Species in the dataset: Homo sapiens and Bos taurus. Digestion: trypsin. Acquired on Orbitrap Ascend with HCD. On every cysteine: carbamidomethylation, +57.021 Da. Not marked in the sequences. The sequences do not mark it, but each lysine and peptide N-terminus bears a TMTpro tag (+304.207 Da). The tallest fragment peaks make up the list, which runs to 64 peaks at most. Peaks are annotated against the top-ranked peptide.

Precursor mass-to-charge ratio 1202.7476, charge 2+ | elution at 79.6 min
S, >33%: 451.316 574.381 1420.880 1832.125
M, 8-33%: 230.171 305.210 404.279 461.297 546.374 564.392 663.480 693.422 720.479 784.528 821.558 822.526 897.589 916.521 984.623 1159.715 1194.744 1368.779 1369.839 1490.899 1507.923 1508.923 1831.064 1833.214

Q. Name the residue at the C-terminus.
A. That is lysine (K).

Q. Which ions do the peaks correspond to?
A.
574.381: b3
451.316: y1
1420.880: y10
984.623: b7
404.279: b1
461.297: b2
564.392: y2
897.589: b6
1194.744: y8
1508.923: y11 iso1
784.528: b5
1507.923: y11
720.479: y4
1490.899: y11-NH3
663.480: y3
305.210: cleaved tag

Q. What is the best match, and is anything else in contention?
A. {"VGLPLLSPEFLLTGVLK": "99%"}

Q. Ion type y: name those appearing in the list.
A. y1, y2, y3, y4, y8, y10 and y11.

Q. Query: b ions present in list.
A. b1, b2, b3, b5, b6 and b7.

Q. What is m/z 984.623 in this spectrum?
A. mz=984.623; ion=b7; description=the first 7 residues (VGLPLLS), charge 1+